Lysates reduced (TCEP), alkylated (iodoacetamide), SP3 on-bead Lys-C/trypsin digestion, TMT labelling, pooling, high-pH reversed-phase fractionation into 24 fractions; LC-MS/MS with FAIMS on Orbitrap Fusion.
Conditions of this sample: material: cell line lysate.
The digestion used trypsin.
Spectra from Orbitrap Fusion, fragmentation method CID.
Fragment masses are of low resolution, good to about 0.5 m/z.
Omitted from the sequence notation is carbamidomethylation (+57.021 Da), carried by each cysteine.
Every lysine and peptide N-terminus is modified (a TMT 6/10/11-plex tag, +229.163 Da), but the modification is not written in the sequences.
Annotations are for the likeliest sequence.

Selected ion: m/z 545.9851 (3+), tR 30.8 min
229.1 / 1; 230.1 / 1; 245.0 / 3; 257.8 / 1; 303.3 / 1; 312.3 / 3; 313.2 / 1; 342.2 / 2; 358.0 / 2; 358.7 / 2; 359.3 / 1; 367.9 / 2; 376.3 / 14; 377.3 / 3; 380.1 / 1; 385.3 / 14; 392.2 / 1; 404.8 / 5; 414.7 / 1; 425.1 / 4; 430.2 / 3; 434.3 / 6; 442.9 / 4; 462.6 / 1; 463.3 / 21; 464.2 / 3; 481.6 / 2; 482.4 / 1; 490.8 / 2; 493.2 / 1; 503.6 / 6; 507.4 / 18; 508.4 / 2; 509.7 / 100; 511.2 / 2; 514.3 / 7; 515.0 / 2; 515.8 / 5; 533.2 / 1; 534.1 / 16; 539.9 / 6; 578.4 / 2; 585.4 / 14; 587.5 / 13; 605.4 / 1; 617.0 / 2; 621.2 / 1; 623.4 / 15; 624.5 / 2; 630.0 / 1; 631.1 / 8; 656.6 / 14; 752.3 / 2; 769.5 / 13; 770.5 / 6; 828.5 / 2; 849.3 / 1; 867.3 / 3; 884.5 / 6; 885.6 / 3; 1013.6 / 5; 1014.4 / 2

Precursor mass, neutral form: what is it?
In daltons, 1634.933, from (m/z − 1.00728) × 3.

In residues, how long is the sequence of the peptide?
Its length is 10 residues.

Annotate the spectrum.
376.3,y1
463.3,y2
623.4,y3
312.3,y3²⁺
867.3,y5
490.8,y6²⁺
430.2,b2
656.6,b4
769.5,b5
385.3,b5²⁺
884.5,b6
442.9,b6²⁺
1013.6,b7
507.4,b7²⁺
587.5,b8²⁺
631.1,b9²⁺
425.1,y5-H2O²⁺
578.4,b8-H2O²⁺
377.3,y1 13C
464.2,y2 13C
624.5,y3 13C
770.5,b5 13C
885.6,b6 13C
1014.4,b7 13C

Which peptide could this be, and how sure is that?
SLILLDECSK 99%

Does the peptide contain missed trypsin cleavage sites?
It has none.